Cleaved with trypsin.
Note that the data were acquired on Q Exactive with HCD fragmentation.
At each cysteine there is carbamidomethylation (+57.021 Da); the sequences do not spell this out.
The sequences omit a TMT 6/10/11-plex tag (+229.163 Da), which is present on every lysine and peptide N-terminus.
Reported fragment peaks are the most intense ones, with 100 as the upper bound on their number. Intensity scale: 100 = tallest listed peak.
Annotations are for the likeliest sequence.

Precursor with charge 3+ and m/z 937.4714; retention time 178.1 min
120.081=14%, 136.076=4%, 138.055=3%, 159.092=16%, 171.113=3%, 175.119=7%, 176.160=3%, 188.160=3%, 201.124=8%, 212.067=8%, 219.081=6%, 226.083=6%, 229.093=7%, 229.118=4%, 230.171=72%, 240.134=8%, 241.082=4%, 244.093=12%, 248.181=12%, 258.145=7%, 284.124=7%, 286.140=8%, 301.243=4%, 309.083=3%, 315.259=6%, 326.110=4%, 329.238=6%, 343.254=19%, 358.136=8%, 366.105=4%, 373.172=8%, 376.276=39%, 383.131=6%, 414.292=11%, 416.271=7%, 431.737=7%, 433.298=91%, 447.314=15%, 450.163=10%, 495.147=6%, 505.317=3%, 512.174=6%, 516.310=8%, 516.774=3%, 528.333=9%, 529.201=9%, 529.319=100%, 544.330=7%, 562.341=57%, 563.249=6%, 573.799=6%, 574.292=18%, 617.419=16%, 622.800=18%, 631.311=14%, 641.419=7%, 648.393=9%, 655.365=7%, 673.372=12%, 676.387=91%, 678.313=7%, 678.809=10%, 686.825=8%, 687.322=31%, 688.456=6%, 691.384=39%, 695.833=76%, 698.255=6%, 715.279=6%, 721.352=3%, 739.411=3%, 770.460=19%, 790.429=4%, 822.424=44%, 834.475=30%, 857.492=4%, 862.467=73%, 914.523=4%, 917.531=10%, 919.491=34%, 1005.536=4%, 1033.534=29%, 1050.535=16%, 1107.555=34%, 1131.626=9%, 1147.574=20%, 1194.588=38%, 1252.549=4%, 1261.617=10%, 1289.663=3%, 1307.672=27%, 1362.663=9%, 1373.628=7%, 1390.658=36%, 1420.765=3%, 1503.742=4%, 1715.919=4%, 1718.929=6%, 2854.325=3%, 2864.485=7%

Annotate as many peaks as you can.
y1+ at 376.276; y2+ at 433.298; y3+ at 562.341; y4+ at 691.384; y5+ at 822.424; y7+ at 1050.535; y8+ at 1107.555; y9+ at 1194.588; y10+ at 1307.672; y11+ at 1420.765; b1+ at 343.254; b2+ at 414.292; b3+ at 529.319; b4+ at 676.387; b5+ at 862.467; b6+ at 919.491; b7+ at 1033.534; b8+ at 1147.574; b9+ at 1261.617; b10+ at 1390.658; b11+ at 1503.742; y2-NH3+ at 416.271; y3-H2O+ at 544.330; y4-H2O+ at 673.372; y10-H2O+ at 1289.663; b10-NH3+ at 1373.628; a1+ at 315.259; a4+ at 648.393; a5+ at 834.475; a7+ at 1005.536; a10+ at 1362.663; GL internal at 171.113; LS internal at 201.124; NE-H2O internal at 226.083; NN internal at 229.093; LD internal at 229.118; LSG-H2O internal at 240.134; NE internal at 244.093; LSG internal at 258.145; GLD internal at 286.140; NNE internal at 358.136; SGLD internal at 373.172; Imm-F at 120.081; Imm-W at 159.092; cleaved tag at 230.171

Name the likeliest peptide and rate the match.
LADFWGNNNEILSGLDMEEGK
Probability: 0.99